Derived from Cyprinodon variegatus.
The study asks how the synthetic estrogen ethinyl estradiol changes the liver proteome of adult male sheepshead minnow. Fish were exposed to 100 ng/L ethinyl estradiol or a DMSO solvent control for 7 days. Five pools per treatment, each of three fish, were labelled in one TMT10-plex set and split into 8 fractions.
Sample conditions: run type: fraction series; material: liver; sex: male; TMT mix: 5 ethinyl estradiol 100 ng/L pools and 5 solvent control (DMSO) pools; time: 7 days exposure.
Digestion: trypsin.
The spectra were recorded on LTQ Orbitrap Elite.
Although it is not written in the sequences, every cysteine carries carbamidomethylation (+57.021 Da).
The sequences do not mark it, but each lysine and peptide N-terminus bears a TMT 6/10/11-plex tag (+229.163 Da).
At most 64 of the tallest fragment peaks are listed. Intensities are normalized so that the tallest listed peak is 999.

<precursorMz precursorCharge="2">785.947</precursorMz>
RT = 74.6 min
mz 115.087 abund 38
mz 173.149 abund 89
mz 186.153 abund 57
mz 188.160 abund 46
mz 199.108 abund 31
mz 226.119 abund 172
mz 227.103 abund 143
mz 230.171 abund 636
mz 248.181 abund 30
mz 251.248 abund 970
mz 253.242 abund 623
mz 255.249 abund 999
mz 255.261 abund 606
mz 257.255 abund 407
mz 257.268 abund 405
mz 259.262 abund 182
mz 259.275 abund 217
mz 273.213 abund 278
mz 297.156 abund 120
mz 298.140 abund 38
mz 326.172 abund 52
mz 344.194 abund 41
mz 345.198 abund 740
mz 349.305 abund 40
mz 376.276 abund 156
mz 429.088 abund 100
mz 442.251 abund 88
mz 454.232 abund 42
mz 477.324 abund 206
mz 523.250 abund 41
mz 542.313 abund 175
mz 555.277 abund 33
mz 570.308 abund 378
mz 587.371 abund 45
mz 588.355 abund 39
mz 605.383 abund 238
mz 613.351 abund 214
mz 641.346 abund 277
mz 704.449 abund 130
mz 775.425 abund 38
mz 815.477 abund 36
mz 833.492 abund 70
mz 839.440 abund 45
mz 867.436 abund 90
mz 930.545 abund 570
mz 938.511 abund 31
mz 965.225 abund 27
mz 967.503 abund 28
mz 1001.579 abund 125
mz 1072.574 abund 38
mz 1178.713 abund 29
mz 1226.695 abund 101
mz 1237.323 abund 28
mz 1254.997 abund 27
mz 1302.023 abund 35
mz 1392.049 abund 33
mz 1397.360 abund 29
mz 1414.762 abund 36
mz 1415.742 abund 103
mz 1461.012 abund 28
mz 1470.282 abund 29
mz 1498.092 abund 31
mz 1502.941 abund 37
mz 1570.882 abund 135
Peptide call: DPQAPEVQTK (almost certain, 99%)
Mods: only the fixed ones | Chemical formula: C63[13C]8H117N15[15N]2O22 | Theoretical neutral mass: 1569.8768 Da | Share of listed intensity explained: 44% | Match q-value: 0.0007 | Observed mass: 1569.879 Da | Peptide ends: one end was not made by the enzyme
Fragment ions: 376.28 -> y1 | 477.32 -> y2 | 605.38 -> y3 | 704.45 -> y4 | 833.49 -> y5 | 930.55 -> y6 | 1001.58 -> y7 | 1226.70 -> y9 | 345.20 -> b1 | 442.25 -> b2 | 570.31 -> b3 | 641.35 -> b4 | 867.44 -> b6 | 587.37 -> y3-H2O | 588.36 -> y3-NH3 | 815.48 -> y5-H2O | 542.31 -> a3 | 613.35 -> a4 | 1570.88 -> prec | 297.16 -> int. PQA | 298.14 -> int. APE | 326.17 -> int. PEV | 454.23 -> int. PEVQ | 523.25 -> int. PQAPE | 555.28 -> int. PEVQT | 230.17 -> intact tag